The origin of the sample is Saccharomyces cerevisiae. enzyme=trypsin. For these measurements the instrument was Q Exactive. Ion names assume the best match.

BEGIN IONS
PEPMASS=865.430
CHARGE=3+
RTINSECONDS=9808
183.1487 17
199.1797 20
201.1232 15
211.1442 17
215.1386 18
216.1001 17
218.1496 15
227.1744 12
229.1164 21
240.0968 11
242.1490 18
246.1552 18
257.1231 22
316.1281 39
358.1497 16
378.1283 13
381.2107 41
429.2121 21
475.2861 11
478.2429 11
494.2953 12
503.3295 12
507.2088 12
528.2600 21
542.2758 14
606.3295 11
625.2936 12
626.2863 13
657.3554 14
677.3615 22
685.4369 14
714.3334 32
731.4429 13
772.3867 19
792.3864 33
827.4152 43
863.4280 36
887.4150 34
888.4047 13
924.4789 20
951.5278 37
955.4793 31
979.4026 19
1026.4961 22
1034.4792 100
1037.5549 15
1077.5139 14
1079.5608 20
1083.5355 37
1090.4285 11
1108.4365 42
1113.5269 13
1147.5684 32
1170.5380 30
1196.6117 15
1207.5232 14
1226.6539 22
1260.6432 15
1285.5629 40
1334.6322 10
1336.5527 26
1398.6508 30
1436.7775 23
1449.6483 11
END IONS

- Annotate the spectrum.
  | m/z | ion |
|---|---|
| 475.2861 | y(4) |
| 606.3295 | y(5) +M |
| 677.3615 | y(6) +A |
| 792.3864 | y(7) +D |
| 863.4280 | y(8) +A |
| 1026.4961 | y(9) +Y |
| 1113.5269 | y(10) +S |
| 1170.5380 | y(11) +G |
| 1285.5629 | y(12) +D |
| 1398.6508 | y(13) +L |
| 358.1497 | b(3) +YGH |
| 229.1164 | b(4)²⁺ +V |
| 528.2600 | b(5) +A |
| 714.3334 | b(6) +W |
| 827.4152 | b(7) +I |
| 955.4793 | b(8) +Q |
| 478.2429 | b(8)²⁺ |
| 1083.5355 | b(9) +Q |
| 542.2758 | b(9)²⁺ |
| 1196.6117 | b(10) +I |

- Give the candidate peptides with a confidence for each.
  YGHVAWIQQILDGSYADAMNTLK
Conf.: firm, 99%

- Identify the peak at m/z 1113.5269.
  Ion: y(10). m/z: 1113.5269. Corresponds to the last 10 residues (SYADAMNTLK), charge 1+.

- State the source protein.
  Nucleoporin NUP133 (NUP133, P36161), residues 882 to 904.